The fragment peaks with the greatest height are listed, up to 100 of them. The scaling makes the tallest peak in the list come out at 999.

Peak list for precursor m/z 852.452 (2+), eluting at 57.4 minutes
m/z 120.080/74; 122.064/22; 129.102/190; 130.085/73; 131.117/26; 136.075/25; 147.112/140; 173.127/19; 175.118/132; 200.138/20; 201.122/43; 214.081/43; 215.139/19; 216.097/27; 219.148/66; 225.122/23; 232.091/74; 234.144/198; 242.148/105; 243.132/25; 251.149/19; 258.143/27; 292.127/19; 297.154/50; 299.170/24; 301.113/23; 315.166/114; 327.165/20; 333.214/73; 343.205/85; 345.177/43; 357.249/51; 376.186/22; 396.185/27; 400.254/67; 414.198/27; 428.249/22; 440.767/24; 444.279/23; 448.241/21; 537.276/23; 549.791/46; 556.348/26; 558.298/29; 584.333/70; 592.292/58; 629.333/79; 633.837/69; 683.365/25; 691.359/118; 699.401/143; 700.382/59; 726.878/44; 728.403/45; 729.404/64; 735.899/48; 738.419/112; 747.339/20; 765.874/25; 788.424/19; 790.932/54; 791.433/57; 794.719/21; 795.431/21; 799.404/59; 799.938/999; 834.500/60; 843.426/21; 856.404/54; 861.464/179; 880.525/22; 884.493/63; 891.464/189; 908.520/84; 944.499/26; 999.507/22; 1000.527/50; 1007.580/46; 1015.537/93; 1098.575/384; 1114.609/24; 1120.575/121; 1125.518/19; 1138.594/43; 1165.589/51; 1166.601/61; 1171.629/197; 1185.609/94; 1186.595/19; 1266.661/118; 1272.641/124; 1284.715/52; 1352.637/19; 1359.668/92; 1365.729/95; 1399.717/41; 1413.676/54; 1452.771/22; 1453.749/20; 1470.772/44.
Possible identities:
1. KADIGVAM[+57.0215]GIVGSDVSK: medium, 75%
2. something else: very low, 25%
Precursor neutral mass: 1702.889 Da
Peak assignments:
- y2, 234.14
- y1-H2O, 129.10
- y9, 861.46
- y1, 147.11
- y11, 1120.58
- y7, 691.36
- b3, 315.17
- y1-NH3, 130.09
- y3, 333.21
- b6, 584.33
- a4, 400.25
- y6, 592.29
- b3-H2O, 297.15
- b15 2+, 735.90
- b15-H2O 2+, 726.88
- b15, 1470.77
- a6, 556.35
- b4, 428.25
- b15-H2O, 1452.77
- b8, 843.43
- y4, 448.24
- b15-NH3, 1453.75
- b2, 200.14

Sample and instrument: The sample originates from Mus musculus. Conditions of this sample: genotype: wild type. Proteolysis was carried out with trypsin. Measured on Q Exactive Plus (HCD).